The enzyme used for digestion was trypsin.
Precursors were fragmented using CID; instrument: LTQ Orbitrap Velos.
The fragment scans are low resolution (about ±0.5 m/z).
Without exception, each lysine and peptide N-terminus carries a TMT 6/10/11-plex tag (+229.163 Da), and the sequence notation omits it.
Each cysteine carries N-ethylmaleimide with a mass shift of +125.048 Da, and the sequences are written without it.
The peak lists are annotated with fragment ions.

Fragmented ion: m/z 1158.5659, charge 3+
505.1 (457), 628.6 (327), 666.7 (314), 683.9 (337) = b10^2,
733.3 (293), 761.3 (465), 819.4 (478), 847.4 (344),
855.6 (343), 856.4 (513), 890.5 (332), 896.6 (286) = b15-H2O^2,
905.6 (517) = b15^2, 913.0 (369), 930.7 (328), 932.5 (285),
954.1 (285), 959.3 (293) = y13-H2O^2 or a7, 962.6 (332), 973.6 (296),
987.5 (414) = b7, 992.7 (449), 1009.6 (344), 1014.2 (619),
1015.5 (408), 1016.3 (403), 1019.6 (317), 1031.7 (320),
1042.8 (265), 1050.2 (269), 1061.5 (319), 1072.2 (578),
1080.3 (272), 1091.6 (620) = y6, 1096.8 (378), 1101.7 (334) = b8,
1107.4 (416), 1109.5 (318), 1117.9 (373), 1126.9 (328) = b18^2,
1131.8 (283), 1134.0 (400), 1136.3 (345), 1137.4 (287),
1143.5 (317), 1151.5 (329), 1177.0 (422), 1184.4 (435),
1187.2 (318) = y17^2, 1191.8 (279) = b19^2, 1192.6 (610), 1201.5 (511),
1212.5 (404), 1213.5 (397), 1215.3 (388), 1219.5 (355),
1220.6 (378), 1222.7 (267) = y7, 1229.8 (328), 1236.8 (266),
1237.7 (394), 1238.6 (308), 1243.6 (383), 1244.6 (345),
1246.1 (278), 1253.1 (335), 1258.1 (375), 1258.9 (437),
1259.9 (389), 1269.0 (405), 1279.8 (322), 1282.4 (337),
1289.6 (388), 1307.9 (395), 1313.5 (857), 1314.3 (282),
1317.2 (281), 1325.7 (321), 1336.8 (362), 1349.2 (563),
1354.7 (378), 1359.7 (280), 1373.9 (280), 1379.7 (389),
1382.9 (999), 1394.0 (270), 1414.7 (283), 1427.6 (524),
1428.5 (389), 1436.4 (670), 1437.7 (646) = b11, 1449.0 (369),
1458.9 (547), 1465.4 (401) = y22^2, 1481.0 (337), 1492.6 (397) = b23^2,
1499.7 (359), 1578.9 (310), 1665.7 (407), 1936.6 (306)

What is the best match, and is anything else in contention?
DEAVMLVNHQATGDVCTLMMCLQDK (0.99)

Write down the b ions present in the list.
b7, b8, b10, b11, b15, b18, b19 and b23.

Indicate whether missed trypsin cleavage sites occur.
The peptide contains none.

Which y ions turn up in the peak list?
y6, y7, y17 and y22.

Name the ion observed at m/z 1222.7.
The ion at m/z 1222.7 is y7, corresponding to the last 7 residues (MMCLQDK), charge 1+.